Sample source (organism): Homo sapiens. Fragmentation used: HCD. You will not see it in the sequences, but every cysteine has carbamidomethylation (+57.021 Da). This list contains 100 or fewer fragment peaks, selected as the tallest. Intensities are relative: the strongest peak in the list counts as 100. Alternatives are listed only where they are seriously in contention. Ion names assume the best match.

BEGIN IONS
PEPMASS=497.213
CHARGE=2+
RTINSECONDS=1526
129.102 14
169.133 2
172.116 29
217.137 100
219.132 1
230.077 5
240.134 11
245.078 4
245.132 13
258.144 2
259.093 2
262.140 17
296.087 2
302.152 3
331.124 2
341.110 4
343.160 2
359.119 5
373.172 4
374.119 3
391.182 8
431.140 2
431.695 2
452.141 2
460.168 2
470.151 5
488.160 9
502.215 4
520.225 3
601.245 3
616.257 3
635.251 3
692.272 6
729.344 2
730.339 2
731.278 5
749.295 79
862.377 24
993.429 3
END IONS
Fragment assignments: 217.137 -> a2 | 230.077 -> internal-GGD | 240.134 -> internal-EK-H2O | 245.078 -> internal-DE | 245.132 -> b2 | 258.144 -> internal-EK | 259.093 -> internal-EE | 262.140 -> y2 | 302.152 -> b3 | 343.160 -> internal-LGGD | 359.119 -> internal-GGDE | 373.172 -> y3-H2O | 374.119 -> internal-DEE | 391.182 -> y3 | 431.140 -> internal-GDEE | 431.695 -> y8²⁺ | 502.215 -> y4-H2O | 520.225 -> y4 | 635.251 -> y5 | 692.272 -> y6 | 731.278 -> y7-H2O | 749.295 -> y7 | 862.377 -> y8
Best match: MLGGDEEKD
Conf.: secure, 99%
Molecular formula: C39H64N10O18S; Protein match: Complexin-1 (CPLX1, O14810); Protein positions: 19-27; Organism: Homo sapiens; Measured neutral mass: 992.411 Da; Order taken from the database: K8-D9